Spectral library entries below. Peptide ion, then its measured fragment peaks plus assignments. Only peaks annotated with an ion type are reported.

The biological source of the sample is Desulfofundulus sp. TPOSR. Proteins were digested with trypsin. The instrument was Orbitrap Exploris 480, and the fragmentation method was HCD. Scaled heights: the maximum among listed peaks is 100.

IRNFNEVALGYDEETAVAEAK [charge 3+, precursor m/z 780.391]
BEGIN PEAKS
129.103,12 (y1-H2O)
136.076,45 (imm Y)
143.118,8 (int VA-CO)
147.114,8 (y1)
171.114,7 (int VA)
218.151,20 (y2)
245.078,9 (int DE)
336.120,8 (int GYD)
347.194,9 (y3)
387.700,20 (b6 2+)
418.231,30 (y4)
437.235,17 (b7 2+)
472.753,16 (b8 2+)
517.301,17 (y5)
588.337,22 (y6)
689.388,31 (y7)
774.393,67 (b6)
818.430,26 (y8)
873.462,36 (b7)
916.507,13 (a8)
944.500,100 (b8)
947.472,28 (y9)
1057.588,30 (b9)
1062.500,45 (y10)
1114.607,39 (b10)
1225.567,19 (y11)
1282.585,50 (y12)
1395.672,9 (y13)
END PEAKS
Probability: 99%

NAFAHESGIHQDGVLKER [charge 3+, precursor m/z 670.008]
BEGIN PEAKS
110.072,60 (imm H)
120.082,54 (imm F)
158.093,47 (a2)
175.120,23 (y1)
186.088,47 (b2)
333.158,51 (b3)
432.259,13 (y3)
464.255,13 (y8-NH3 2+)
532.749,13 (b10 2+)
541.295,47 (y9 2+)
545.343,19 (y4)
559.291,20 (y15 3+)
596.785,11 (b11 2+)
608.314,53 (y16 3+)
631.995,28 (y17 3+)
654.297,10 (b12 2+)
664.335,60 (precursor-NH3 3+)
701.436,51 (y6)
725.378,15 (y13-H2O 2+)
734.385,53 (y13 2+)
794.409,12 (y14-NH3 2+)
802.915,100 (y14 2+)
814.355,13 (b8)
816.465,51 (y7)
829.915,11 (y15-NH3 2+)
838.435,90 (y15 2+)
911.971,56 (y16 2+)
927.443,35 (b9)
944.522,54 (y8)
1081.584,21 (y9)
1338.715,11 (y12)
END PEAKS
Probability: 99%

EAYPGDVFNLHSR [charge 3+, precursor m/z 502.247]
BEGIN PEAKS
102.055,6 (a1)
110.072,5 (imm H)
120.081,13 (imm F)
136.076,100 (imm Y)
155.082,11 (int PG)
173.093,16 (a2)
175.120,5 (y1)
183.078,8 (b2-H2O)
201.088,18 (b2)
262.152,10 (y2)
270.110,26 (int PGD)
369.179,12 (int PGDV)
381.198,42 (y3-H2O)
387.208,7 (y6 2+)
399.212,21 (y3)
436.744,7 (y7 2+)
494.259,5 (y8 2+)
512.296,11 (y4)
514.256,4 (y9-NH3 2+)
516.246,5 (int PGDVF)
522.766,18 (y9 2+)
562.784,8 (y10-NH3 2+)
571.294,45 (y10 2+)
626.339,21 (y5)
773.409,37 (y6)
872.476,12 (y7)
987.504,8 (y8)
1044.528,21 (y9)
END PEAKS
Probability: 99%

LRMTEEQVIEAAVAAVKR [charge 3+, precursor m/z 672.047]
BEGIN PEAKS
104.054,16 (imm M)
175.120,23 (y1)
380.690,16 (b6 2+)
444.717,50 (b7 2+)
473.322,23 (y4)
494.253,29 (b8 2+)
514.318,21 (y10 2+)
544.360,75 (y5)
615.313,22 (b10 2+)
631.325,22 (b5)
643.433,67 (y6)
714.466,33 (y7)
760.368,22 (b6)
785.501,55 (y8)
888.430,75 (b7)
914.546,100 (y9)
959.503,17 (a8)
987.502,88 (b8)
1027.631,45 (y10)
1100.588,31 (b9)
1371.688,19 (b12)
END PEAKS
Probability: 99%